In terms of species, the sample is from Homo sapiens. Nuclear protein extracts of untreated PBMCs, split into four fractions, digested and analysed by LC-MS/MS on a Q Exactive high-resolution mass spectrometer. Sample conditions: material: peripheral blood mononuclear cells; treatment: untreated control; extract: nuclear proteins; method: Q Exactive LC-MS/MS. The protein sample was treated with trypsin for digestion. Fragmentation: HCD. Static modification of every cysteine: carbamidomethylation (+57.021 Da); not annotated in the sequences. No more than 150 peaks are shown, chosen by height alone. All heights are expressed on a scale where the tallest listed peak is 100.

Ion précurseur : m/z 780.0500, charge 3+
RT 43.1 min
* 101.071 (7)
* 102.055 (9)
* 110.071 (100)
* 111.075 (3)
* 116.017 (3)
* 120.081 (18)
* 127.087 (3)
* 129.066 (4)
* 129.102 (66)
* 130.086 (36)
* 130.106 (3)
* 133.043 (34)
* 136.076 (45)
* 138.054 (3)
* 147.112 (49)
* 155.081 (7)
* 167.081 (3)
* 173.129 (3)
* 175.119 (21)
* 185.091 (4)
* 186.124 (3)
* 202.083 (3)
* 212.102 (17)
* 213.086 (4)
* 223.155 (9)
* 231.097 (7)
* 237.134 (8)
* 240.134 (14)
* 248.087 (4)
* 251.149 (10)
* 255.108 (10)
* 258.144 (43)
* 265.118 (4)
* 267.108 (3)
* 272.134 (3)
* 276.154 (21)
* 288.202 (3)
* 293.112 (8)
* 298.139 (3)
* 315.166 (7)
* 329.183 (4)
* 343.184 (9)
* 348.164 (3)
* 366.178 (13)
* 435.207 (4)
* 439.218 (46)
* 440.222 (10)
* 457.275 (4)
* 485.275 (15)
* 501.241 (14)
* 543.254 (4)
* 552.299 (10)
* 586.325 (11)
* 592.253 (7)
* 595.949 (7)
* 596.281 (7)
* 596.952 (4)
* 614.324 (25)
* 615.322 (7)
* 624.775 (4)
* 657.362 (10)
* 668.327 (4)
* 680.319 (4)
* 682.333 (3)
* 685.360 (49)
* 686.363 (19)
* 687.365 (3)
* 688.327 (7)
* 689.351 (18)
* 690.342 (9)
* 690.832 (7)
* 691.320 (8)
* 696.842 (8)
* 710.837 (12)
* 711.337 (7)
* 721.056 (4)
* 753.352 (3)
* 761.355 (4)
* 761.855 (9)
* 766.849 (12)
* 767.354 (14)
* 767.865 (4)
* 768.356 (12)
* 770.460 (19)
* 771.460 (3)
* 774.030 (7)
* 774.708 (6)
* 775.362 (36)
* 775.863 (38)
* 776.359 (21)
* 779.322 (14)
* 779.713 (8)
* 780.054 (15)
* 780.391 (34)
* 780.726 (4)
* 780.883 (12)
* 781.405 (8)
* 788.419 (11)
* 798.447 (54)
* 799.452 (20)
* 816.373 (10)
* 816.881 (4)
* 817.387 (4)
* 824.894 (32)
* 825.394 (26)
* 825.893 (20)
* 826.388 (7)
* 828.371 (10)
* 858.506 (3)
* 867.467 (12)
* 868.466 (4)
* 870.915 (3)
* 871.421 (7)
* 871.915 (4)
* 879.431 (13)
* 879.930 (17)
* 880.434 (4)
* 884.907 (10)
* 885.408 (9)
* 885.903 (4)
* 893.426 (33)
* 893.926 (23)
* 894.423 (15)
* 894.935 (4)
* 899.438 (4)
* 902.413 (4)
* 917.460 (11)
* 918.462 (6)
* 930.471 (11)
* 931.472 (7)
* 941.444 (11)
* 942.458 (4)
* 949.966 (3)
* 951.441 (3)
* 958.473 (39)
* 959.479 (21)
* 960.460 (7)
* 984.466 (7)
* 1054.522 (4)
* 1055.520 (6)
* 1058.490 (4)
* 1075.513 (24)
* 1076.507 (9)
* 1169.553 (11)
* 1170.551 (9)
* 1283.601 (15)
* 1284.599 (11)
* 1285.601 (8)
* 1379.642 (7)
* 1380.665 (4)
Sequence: DRTQIAICPNNHEVHIYEK selected as M+1
Probability correct: 0.90
Matched intensity: 72%
Source protein: Actin-related protein 2/3 complex subunit 1B (ARPC1B, O15143)
Position in protein: 19-37
Observed mass: 2337.128 Da (M+1 peak)
Stretches of unproven order: D1-R2, T3-Q4
Identified fragments:
  110.071 H immonium
  129.102 y1-H2O
  798.447 b7
  685.360 b6
  147.112 y1
  439.218 y3
  136.076 Y immonium
  258.144 y2-H2O
  958.473 b8
  775.863 b13++ 13C
  130.086 y1-NH3
  775.362 b13++
  133.043 C(cam) immonium
  893.426 b15++
  824.894 b14++
  825.394 b14++ 13C
  614.324 b5
  893.926 b15++ 13C
  959.479 b8 13C
  776.359 b13++ 13C2
  276.154 y2
  799.452 b7 13C
  825.893 b14++ 13C2
  686.363 b6 13C
  689.351 y5
  212.102 internal PN
  1283.601 b11
  894.423 b15++ 13C2
  767.354 b13-NH3++ 13C
  501.241 b4
  366.178 internal HEV
  710.837 b12++
  766.849 b13-NH3++
  917.460 y7
  586.325 a5
  1169.553 b10
  1284.599 b11 13C
  788.419 y6
  941.444 b8-NH3
  657.362 a6
  816.373 b14-NH3++
  552.299 y4
  884.907 b15-NH3++
  251.149 internal HI
  255.108 b2-NH3
  440.222 y3 13C
  690.342 y11++
  102.055 E immonium
  761.855 y12-NH3++
  223.155 internal HI-CO
  343.184 b6++
  1170.551 b10 13C
  885.408 b15-NH3++ 13C
  237.134 internal VH
  779.713 parent+++
  1285.601 b11 13C2
  293.112 internal YE
  826.388 b14++ 13C3
  615.322 b5 13C
  774.030 parent-NH3+++
  711.337 b12++ 13C
  101.071 Q immonium
  1379.642 y11
  918.462 y7 13C
  1055.520 b9
  543.254 internal HIYE
  885.903 b15-NH3++ 13C2
  761.355 y12-H2O++
  265.118 internal YE-CO
  817.387 b14-NH3++ 13C2
  1054.522 y8
  816.881 b14-NH3++ 13C
  668.327 b6-NH3
  267.108 internal HE
  949.966 b16++
  272.134 b2
  130.106 y1-H2O 13C
  348.164 internal HEV-H2O
  111.075 H immonium 13C
  687.365 b6 13C2